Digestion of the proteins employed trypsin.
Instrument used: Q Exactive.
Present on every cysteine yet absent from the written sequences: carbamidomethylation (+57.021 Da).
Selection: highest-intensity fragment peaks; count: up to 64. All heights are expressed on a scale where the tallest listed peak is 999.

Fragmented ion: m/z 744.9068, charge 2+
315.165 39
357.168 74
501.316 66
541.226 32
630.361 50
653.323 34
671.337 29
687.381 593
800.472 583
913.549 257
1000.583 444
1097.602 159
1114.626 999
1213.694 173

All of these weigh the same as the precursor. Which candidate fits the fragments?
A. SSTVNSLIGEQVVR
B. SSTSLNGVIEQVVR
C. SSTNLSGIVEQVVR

Answer: A
b and y ions matched: 8 for A, 3 for B and 3 for C.

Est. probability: 99%
Interpreted peaks: y4 501.316, y5 630.361, y6 687.381, y7 800.472, y8 913.549, y9 1000.583, y10 1114.626, y11 1213.694, y10-NH3 1097.602, b7-H2O 671.337, internal TVN 315.165